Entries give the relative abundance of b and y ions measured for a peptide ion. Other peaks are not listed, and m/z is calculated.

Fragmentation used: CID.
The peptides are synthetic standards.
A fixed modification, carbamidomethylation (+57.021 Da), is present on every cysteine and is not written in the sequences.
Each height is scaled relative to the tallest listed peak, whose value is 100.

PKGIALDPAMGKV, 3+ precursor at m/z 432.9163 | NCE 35
226.155	1.0% b2
246.181	2.0% y2
290.694	3.0% b6(2+)
301.670	100.0% y6(2+)
303.203	11.0% y3
348.208	54.0% b7(2+)
359.184	16.0% y7(2+)
396.261	3.0% b4
396.734	6.0% b8(2+)
415.726	44.0% y8(2+)
451.244	2.0% y9(2+)
467.298	2.0% b5
497.773	4.0% b10(2+)
505.280	8.0% y5
526.284	2.0% b11(2+)
536.297	1.0% y11(2+)
580.382	9.0% b6
590.331	42.0% b12(2+)
600.344	1.0% y12(2+)
602.333	31.0% y6
695.409	35.0% b7
717.360	4.0% y7

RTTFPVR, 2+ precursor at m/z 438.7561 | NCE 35
175.119	67.0% y1
258.156	4.0% b2
259.658	2.0% y4(2+)
274.187	1.0% y2
302.166	7.0% b5(2+)
351.700	2.0% b6(2+)
359.204	4.0% b3
371.240	10.0% y3
506.272	50.0% b4
518.309	9.0% y4
603.325	3.0% b5
619.356	18.0% y5
702.393	100.0% b6
720.404	44.0% y6

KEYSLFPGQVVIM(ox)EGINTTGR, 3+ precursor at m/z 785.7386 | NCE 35
232.140	3.0% y2
333.188	10.0% y3
359.696	1.0% y7(2+)
384.700	1.0% b6(2+)
421.208	2.0% b3
424.217	2.0% y8(2+)
434.236	15.0% y4
497.735	14.0% y9(2+)
508.240	3.0% b4
525.766	3.0% b9(2+)
548.279	55.0% y5
554.277	17.0% y10(2+)
575.301	12.0% b10(2+)
603.811	7.0% y11(2+)
621.324	23.0% b5
624.835	21.0% b11(2+)
653.345	6.0% y12(2+)
661.363	20.0% y6
681.377	20.0% b12(2+)
717.375	3.0% y13(2+)
718.384	60.0% y7
745.885	13.0% y14(2+)
754.895	22.0% b13(2+)
768.393	100.0% b6
794.412	19.0% y15(2+)
819.416	30.0% b14(2+)
847.427	49.0% y8
865.445	2.0% b7
867.946	17.0% y16(2+)
904.469	43.0% b16(2+)
922.467	3.0% b8
924.488	2.0% y17(2+)
961.490	29.0% b17(2+)
968.004	2.0% y18(2+)
994.462	40.0% y9
1012.014	22.0% b18(2+)
1049.536	4.0% y19(2+)
1050.526	11.0% b9
1062.538	27.0% b19(2+)
1091.048	14.0% b20(2+)
1107.546	32.0% y10
1114.057	3.0% y20(2+)
1149.594	11.0% b10
1206.615	12.0% y11
1248.662	15.0% b11
1305.683	2.0% y12
1361.746	8.0% b12
1508.782	2.0% b13

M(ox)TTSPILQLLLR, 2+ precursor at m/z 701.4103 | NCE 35
249.090	13.0% b2
288.203	12.0% y2
350.138	7.0% b3
401.287	18.0% y3
434.803	2.0% y7(2+)
437.170	7.0% b4
483.329	7.0% y8(2+)
514.371	13.0% y4
526.845	5.0% y9(2+)
577.369	2.0% y10(2+)
627.893	2.0% y11(2+)
642.430	16.0% y5
647.307	8.0% b6
755.514	16.0% y6
760.391	4.0% b7
868.598	3.0% y7
888.450	4.0% b8
965.651	100.0% y8
1001.534	5.0% b9
1052.683	85.0% y9
1114.618	7.0% b10
1153.730	12.0% y10
1227.702	7.0% b11
1254.778	2.0% y11

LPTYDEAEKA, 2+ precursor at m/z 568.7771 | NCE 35
211.144	5.0% b2
218.150	4.0% y2
274.140	1.0% y5(2+)
312.192	2.0% b3
347.193	2.0% y3
413.185	2.0% y7(2+)
418.230	4.0% y4
463.709	5.0% y8(2+)
475.255	3.0% b4
512.235	100.0% y9(2+)
524.253	20.0% b9(2+)
547.272	11.0% y5
590.282	4.0% b5
662.299	14.0% y6
719.325	3.0% b6
790.362	5.0% b7
825.362	15.0% y7
919.404	17.0% b8
926.410	27.0% y8
1023.463	9.0% y9

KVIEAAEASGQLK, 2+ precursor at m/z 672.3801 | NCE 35
228.171	5.0% b2
260.197	4.0% y2
306.689	2.0% b6(2+)
341.255	9.0% b3
371.211	2.0% b7(2+)
388.255	2.0% y3
445.277	13.0% y4
470.297	9.0% b4
478.756	1.0% b10(2+)
532.309	23.0% y5
541.334	18.0% b5
542.785	4.0% b11(2+)
558.798	3.0% y11(2+)
599.327	2.0% b12(2+)
603.346	37.0% y6
612.372	17.0% b6
732.389	38.0% y7
741.414	19.0% b7
803.426	61.0% y8
812.451	15.0% b8
874.463	72.0% y9
899.483	12.0% b9
956.505	3.0% b10
1003.505	64.0% y10
1084.563	13.0% b11
1116.589	100.0% y11
1197.647	15.0% b12
1215.658	44.0% y12

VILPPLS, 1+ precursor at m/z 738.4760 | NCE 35
316.187	4.0% y3
413.239	100.0% y4
526.324	17.0% y5
633.433	13.0% b6

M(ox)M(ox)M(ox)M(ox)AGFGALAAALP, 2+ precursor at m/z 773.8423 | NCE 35
589.149	5.0% b4
660.186	100.0% b5
717.207	42.0% b6
1318.530	1.0% b13

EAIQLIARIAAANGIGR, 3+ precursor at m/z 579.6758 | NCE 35
175.119	2.0% y1
201.087	4.0% b2
232.140	19.0% y2
258.648	2.0% y5(2+)
294.167	5.0% y6(2+)
314.171	5.0% b3
329.685	2.0% y7(2+)
345.224	12.0% y3
365.204	4.0% y8(2+)
402.246	37.0% y4
421.746	3.0% y9(2+)
442.230	7.0% b4
448.272	64.0% b8(2+)
499.796	19.0% y10(2+)
504.814	62.0% b9(2+)
516.289	75.0% y5
535.315	33.0% y11(2+)
540.332	94.0% b10(2+)
555.314	21.0% b5
587.326	51.0% y6
591.857	27.0% y12(2+)
611.369	37.0% b12(2+)
648.399	16.0% y13(2+)
658.363	100.0% y7
668.398	29.0% b6
696.902	21.0% b14(2+)
712.428	34.0% y14(2+)
729.400	45.0% y8
739.435	16.0% b7
753.444	41.0% b15(2+)
768.970	17.0% y15(2+)
781.954	21.0% b16(2+)
804.489	6.0% y16(2+)
842.484	9.0% y9
895.536	7.0% b8
1008.620	2.0% b9
1079.657	4.0% b10

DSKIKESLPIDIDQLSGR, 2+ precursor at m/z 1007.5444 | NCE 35
331.161	2.0% b3
432.257	1.0% y4
444.245	9.0% b4
560.315	17.0% y5
572.340	3.0% b5
675.342	5.0% y6
701.383	4.0% b6
785.925	12.0% y14(2+)
788.415	31.0% b7
842.467	6.0% y15(2+)
848.462	2.0% b15(2+)
901.499	37.0% b8
903.453	10.0% y8
906.515	6.0% y16(2+)
950.031	46.0% y17(2+)
998.552	9.0% b9
1016.537	2.0% y9
1111.636	6.0% b10
1113.590	100.0% y10
1226.674	31.0% y11
1313.706	27.0% y12
1339.747	5.0% b12
1442.749	21.0% y13
1454.774	11.0% b13
1570.844	15.0% y14
1683.928	3.0% y15
1695.916	2.0% b15

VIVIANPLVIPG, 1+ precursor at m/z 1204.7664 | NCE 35
595.381	1.0% y6
610.392	1.0% b6
707.445	3.0% b7
820.529	8.0% b8
919.598	43.0% b9
1032.682	100.0% b10
1129.734	1.0% b11

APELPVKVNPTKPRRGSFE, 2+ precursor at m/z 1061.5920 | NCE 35
411.224	2.0% b4
595.283	5.0% y5
607.345	2.0% b6
694.376	3.0% y12(2+)
735.440	3.0% b7
758.423	3.0% y13(2+)
807.957	1.0% y14(2+)
834.508	6.0% b8
842.504	4.0% b15(2+)
848.437	20.0% y7
856.484	21.0% y15(2+)
871.015	3.0% b16(2+)
913.026	100.0% y16(2+)
914.531	5.0% b17(2+)
948.551	9.0% b9
976.532	4.0% y8
977.547	40.0% y17(2+)
988.065	27.0% b18(2+)
1026.073	4.0% y18(2+)
1045.604	3.0% b10
1146.652	1.0% b11
1174.633	9.0% y10
1274.747	5.0% b12
1288.676	6.0% y11
1371.799	3.0% b13
1387.744	4.0% y12
1515.839	2.0% y13
1527.901	3.0% b14
1711.960	4.0% y15

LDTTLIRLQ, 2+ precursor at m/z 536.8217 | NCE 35
229.118	7.1% b2
260.160	16.7% y2
321.719	2.4% y5(2+)
330.166	8.3% b3
407.245	2.4% b7(2+)
416.262	64.3% y3
422.766	21.4% y7(2+)
431.214	15.5% b4
463.787	23.8% b8(2+)
480.280	6.0% y8(2+)
529.346	100.0% y4
544.298	16.7% b5
642.430	35.7% y5
657.382	34.5% b6
743.477	15.5% y6
813.483	33.3% b7
844.525	25.0% y7
926.567	39.3% b8
959.552	4.8% y8

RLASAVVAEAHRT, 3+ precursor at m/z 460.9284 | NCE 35
171.118	2.0% b3(2+)
207.116	2.0% y3(2+)
242.635	7.0% y4(2+)
276.167	8.0% y2
299.687	7.0% b6(2+)
307.156	3.0% y5(2+)
341.230	2.0% b3
342.675	24.0% y6(2+)
349.221	19.0% b7(2+)
384.740	13.0% b8(2+)
392.209	20.0% y7(2+)
413.226	30.0% y3
428.262	3.0% b4
441.743	4.0% y8(2+)
449.261	9.0% b9(2+)
484.263	39.0% y4
499.299	30.0% b5
553.309	8.0% b11(2+)
598.367	100.0% b6
613.305	50.0% y5
631.360	2.0% b12(2+)
684.342	52.0% y6
697.436	48.0% b7
768.473	13.0% b8
783.411	12.0% y7
897.515	6.0% b9
968.552	4.0% b10